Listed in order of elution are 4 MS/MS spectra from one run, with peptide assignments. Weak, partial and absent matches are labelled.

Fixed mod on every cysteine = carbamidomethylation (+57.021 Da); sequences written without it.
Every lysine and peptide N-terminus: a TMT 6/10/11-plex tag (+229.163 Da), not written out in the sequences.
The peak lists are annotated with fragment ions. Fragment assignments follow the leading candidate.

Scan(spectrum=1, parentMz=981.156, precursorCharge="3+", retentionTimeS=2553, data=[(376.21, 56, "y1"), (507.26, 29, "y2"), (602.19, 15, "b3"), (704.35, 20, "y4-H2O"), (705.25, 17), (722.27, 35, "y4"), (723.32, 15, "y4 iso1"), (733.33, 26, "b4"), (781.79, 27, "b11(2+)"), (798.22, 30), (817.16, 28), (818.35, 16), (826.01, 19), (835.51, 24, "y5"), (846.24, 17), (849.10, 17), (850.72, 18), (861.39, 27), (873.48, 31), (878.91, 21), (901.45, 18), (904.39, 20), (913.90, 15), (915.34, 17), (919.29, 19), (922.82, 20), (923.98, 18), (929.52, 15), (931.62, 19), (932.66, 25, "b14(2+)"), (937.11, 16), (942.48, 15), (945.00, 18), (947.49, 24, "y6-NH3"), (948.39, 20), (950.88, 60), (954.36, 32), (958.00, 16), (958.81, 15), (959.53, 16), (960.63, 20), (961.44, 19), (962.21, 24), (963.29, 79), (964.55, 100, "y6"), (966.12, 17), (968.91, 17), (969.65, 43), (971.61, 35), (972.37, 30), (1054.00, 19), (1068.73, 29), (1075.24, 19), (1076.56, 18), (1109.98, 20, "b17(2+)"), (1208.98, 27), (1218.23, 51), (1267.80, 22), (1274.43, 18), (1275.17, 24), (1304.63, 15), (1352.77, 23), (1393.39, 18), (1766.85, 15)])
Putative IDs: {"EENMDLNNMNQSLTLELNTMK as its M+1 isotope": 0.40, "EENMDLN[Deamidated]NMNQSLTLELNTMK": 0.25, "EENMDLNNMN[Deamidated]QSLTLELNTMK": 0.10, "EENMDLNN[Deamidated]MNQSLTLELNTMK": 0.10}
The extra dalton could be deamidation or an isotope peak.

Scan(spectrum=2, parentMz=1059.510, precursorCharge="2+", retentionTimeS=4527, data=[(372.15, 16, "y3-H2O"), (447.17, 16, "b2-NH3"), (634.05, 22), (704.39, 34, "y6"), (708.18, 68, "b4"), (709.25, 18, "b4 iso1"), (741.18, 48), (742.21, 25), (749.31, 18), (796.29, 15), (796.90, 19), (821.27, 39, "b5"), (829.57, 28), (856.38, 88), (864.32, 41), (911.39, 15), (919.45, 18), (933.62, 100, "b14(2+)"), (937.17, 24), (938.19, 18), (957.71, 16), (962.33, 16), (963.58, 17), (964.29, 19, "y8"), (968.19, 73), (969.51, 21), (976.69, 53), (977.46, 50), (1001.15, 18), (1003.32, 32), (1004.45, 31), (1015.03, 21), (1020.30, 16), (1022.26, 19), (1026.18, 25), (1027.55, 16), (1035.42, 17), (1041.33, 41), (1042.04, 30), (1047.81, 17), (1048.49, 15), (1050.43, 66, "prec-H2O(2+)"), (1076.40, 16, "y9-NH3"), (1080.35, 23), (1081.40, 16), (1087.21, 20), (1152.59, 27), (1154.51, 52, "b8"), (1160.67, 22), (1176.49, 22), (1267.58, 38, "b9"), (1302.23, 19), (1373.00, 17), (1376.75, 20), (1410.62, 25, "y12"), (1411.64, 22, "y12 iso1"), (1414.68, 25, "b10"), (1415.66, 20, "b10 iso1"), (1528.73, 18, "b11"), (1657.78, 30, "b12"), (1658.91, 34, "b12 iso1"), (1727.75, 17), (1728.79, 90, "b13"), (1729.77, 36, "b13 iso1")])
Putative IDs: {"YAEDIFGELFNEAHSF": 0.99}

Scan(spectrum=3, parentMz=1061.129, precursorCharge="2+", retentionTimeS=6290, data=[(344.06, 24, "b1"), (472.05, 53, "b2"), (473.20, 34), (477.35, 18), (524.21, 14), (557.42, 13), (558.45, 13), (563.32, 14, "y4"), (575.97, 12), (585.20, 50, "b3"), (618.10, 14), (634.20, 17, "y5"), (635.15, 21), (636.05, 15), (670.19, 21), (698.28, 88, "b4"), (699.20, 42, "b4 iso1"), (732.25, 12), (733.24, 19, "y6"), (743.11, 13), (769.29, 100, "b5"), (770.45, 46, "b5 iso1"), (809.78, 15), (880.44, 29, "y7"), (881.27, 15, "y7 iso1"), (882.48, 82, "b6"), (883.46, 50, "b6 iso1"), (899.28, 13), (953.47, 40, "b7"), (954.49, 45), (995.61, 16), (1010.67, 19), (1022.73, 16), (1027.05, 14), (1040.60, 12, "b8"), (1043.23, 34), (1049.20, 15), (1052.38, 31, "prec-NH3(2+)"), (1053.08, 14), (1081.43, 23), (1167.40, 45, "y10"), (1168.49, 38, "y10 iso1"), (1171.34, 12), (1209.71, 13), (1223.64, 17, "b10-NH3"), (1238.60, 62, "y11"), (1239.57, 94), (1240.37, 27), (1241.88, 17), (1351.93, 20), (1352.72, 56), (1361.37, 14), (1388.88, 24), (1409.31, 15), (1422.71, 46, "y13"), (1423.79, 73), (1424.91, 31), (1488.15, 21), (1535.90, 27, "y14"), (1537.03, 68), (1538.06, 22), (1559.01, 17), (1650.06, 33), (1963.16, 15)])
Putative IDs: {"NQLLAIASSLFVAFQLR as its M+1 isotope": 0.99}

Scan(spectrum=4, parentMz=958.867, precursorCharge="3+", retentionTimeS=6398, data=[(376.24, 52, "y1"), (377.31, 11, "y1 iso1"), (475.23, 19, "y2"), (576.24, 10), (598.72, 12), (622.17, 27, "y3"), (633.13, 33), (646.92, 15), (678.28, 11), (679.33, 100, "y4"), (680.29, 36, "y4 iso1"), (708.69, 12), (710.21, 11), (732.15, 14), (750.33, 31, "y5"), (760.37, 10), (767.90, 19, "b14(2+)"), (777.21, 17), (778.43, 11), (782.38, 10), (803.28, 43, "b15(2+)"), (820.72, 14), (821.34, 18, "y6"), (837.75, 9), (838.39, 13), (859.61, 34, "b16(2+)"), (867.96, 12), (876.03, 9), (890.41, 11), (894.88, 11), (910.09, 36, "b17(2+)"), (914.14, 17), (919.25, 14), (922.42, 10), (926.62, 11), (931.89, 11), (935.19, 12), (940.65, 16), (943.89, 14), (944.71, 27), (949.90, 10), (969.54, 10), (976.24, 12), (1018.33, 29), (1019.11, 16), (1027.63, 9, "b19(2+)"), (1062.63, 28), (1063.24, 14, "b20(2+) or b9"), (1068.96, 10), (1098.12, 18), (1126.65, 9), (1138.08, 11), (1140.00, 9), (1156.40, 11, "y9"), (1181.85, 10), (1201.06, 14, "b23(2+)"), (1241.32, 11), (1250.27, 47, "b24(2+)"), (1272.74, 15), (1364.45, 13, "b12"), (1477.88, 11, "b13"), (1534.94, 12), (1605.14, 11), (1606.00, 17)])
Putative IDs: {"VYN[Deamidated]GAADAASTLLGAITSFAAGFVK": 0.65, "VYNGAADAASTLLGAITSFAAGFVK as its M+1 isotope": 0.25}
The extra dalton could be deamidation or an isotope peak.

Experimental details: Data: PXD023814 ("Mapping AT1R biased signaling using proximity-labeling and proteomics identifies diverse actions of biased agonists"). The origin of the sample is Homo sapiens. The sample: material: cells (streptavidin-enriched proximity-labeled proteins); genotype: doxycycline-inducible AT1R-APEX overexpression; extract: biotin-streptavidin enrichment; method: TMT multiplexed labeling, Orbitrap. The protease here was trypsin. Fragmented using CID. Expect fragment mass errors of up to 0.5 m/z.